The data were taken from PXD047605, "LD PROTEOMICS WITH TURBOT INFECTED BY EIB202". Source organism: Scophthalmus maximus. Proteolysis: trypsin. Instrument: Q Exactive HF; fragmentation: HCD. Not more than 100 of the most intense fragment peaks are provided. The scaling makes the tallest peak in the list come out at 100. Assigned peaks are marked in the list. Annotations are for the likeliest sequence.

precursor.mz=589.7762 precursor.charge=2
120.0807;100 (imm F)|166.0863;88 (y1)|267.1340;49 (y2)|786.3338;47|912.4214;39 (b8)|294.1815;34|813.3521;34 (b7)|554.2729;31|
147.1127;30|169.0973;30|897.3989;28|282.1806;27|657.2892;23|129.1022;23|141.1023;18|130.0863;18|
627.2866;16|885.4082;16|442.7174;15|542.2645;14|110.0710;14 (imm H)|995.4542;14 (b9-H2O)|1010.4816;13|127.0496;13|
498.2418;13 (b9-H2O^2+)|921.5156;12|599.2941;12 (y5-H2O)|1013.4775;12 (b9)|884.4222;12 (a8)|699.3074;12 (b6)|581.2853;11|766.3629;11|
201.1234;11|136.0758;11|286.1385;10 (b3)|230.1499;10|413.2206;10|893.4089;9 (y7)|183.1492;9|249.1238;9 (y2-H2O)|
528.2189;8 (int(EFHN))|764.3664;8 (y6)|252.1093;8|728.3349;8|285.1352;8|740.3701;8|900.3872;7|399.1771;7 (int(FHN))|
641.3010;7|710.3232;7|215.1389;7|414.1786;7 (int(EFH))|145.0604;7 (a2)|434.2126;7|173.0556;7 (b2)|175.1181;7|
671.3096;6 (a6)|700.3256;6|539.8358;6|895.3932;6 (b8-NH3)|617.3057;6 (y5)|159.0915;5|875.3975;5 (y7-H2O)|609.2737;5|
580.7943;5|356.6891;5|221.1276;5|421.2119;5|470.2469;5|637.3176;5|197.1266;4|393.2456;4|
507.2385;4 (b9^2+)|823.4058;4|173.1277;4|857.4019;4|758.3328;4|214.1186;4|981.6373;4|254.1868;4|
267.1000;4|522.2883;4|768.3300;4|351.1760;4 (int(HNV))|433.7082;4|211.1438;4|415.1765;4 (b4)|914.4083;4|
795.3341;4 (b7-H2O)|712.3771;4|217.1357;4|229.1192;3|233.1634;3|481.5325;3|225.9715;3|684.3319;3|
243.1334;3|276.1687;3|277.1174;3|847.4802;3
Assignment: GDIEFHNVTF
Est. probability: 0.99
Modifications: none; Theoretical neutral mass: 1177.5404 Da; Error: -2.2 ppm; Matched intensity: 42%; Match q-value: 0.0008; Residues the ladder does not order: G1-D2